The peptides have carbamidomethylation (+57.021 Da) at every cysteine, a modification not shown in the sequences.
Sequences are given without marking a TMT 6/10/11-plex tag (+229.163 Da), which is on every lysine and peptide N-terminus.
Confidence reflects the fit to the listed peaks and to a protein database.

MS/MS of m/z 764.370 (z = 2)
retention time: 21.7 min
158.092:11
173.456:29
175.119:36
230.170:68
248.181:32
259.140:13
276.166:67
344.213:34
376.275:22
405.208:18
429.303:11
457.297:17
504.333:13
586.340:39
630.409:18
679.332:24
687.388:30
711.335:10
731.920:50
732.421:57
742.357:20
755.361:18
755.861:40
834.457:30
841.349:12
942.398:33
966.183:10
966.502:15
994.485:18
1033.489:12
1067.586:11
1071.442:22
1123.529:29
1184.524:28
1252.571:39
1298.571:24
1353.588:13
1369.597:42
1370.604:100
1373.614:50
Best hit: NLETFCEETR, high, 99%
Molecular formula: C61[13C]4H103N16[15N]O23S | Backbone bonds with an ion: 9 of 9 | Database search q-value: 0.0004 | Protein: Leucine--tRNA ligase, cytoplasmic (LARS1, Q9P2J5) | Residues: 549-558 | Precursor neutral mass: 1526.725 Da
Ions assigned:
175.119	y1
276.166	y2
405.208	y3
841.349	y6
942.398	y7
1071.442	y8
1184.524	y9
344.213	b1
457.297	b2
586.340	b3
687.388	b4
834.457	b5
994.485	b6
1123.529	b7
1252.571	b8
158.092	y1-NH3
259.140	y2-NH3
429.303	a2
755.361	p-H2O²⁺
755.861	p-NH3²⁺
230.170	cleaved tag

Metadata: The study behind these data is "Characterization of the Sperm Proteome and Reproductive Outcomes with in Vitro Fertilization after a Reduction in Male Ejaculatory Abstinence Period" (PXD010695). This sample is of Homo sapiens origin. The study asks why semen from a short ejaculatory abstinence gives better sperm quality and IVF outcomes. Normal men gave a semen sample after 3–7 days of abstinence and a second one after 1–3 hours, and sperm proteomes and protein lysine modifications were compared between the two abstinence periods. The protein sample was treated with trypsin for digestion. How were the spectra acquired? On Orbitrap Fusion, using HCD.